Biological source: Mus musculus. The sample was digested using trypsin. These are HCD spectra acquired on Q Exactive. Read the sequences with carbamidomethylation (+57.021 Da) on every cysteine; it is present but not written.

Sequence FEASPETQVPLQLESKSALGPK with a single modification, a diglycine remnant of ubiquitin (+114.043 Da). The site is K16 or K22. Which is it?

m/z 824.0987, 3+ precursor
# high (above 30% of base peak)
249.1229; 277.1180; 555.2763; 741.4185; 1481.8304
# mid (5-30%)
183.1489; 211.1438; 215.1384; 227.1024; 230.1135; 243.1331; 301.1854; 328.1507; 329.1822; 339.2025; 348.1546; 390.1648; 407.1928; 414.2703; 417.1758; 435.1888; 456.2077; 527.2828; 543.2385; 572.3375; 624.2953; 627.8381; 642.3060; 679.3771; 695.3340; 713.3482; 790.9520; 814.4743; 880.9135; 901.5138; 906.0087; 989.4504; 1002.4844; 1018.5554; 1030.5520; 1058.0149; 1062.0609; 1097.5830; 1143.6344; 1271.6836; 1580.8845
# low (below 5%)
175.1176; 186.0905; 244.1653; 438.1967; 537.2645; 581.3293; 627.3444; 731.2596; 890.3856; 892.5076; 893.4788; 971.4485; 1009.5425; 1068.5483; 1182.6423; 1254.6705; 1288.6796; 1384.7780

K16 is the site: FEASPETQVPLQLESK(gg)SALGPK. y3 at 301.1854, y4 at 414.2703 and y6 at 572.3375 will fit K16 but will not fit K22.

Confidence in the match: firm
Matched peaks: 244.1653 -> y2, 301.1854 -> y3, 414.2703 -> y4, 572.3375 -> y6, 814.4743 -> y7, 901.5138 -> y8, 1030.5520 -> y9, 1143.6344 -> y10, 1271.6836 -> y11, 1384.7780 -> y12, 1481.8304 -> y13, 741.4185 -> y13²⁺, 1580.8845 -> y14, 790.9520 -> y14²⁺, 1018.5554 -> y18²⁺, 1062.0609 -> y19²⁺, 1097.5830 -> y20²⁺, 277.1180 -> b2, 348.1546 -> b3, 435.1888 -> b4, 890.3856 -> b8, 989.4504 -> b9, 1254.6705 -> y11-NH3, 627.3444 -> y11-H2O²⁺, 627.8381 -> y11-NH3²⁺, 1009.5425 -> y18-H2O²⁺, 417.1758 -> b4-H2O, 971.4485 -> b9-H2O, 249.1229 -> a2, 407.1928 -> a4, 183.1489 -> internal-PL-CO, 211.1438 -> internal-PL, 215.1384 -> internal-LE-CO, 227.1024 -> internal-PE, 230.1135 -> internal-TQ, 243.1331 -> internal-LE, 328.1507 -> internal-PET, 329.1822 -> internal-TQV, 339.2025 -> internal-PLQ, 456.2077 -> internal-PETQ, 555.2763 -> internal-PETQV, 581.3293 -> internal-PLQLE